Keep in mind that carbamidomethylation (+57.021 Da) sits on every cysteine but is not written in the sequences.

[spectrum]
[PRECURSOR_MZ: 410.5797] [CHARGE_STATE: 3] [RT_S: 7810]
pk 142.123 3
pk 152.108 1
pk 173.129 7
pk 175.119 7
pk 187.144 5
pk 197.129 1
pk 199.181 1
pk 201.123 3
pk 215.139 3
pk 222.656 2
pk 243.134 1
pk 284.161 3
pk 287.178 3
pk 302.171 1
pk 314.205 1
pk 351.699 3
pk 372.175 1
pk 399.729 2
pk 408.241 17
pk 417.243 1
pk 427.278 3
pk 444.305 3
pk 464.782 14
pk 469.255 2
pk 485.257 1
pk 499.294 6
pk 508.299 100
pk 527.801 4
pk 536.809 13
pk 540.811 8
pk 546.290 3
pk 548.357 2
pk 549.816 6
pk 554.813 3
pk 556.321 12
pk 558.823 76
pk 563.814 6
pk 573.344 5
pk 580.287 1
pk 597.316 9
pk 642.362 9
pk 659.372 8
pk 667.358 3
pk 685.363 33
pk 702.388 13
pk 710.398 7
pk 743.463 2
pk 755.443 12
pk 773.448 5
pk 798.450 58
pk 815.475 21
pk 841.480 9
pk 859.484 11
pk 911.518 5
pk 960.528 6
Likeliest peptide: LTSILEELRR
Estimated probability: 99%
Close rivals: nothing close
Mods: none
Molecular formula: C53H96N16O17
Calculated mass: 1228.7139 Da
Backbone bonds with an ion: 8 of 9
Source protein: Protein transport protein SEC23 (BN1205_084810, B6KKZ7)
Protein positions: 255-264
Species: Toxoplasma gondii
Precursor neutral mass: 1228.717 Da
Peak labels: y(1) = 175.119, y(3) = 444.305, y(3)++ = 222.656, y(4) = 573.344, y(4)++ = 287.178, y(5) = 702.388, y(5)++ = 351.699, y(6) = 815.475, y(6)++ = 408.241, y(7)++ = 464.782, y(8)++ = 508.299, y(9)++ = 558.823, b(2) = 215.139, b(3) = 302.171, y(3)-NH3 = 427.278, y(4)-NH3 = 556.321, y(5)-NH3 = 685.363, y(6)-NH3 = 798.450, y(6)-NH3++ = 399.729, y(8)-H2O++ = 499.294, y(9)-H2O++ = 549.816, b(2)-H2O = 197.129, b(3)-H2O = 284.161, a(2) = 187.144, int(SI-CO) = 173.129, int(SI) = 201.123, int(LE) = 243.134, int(LEE) = 372.175

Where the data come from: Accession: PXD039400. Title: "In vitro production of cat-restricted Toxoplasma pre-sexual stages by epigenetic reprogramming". The study covers Homo sapiens and Toxoplasma gondii RH. Sample conditions: strain: RH AP2XII-1 mAID / AP2XI-2 mAID; material: infected human foreskin fibroblast cells; genotype: AP2XII-1 and AP2XI-2 conditional double knockdown (auxin-inducible degron); treatment: indole-3-acetic acid (AP2 depletion); time: 48 h; medium: DMEM with 10% fetal bovine serum. Protein cleavage by trypsin. Instrument: Q Exactive HF.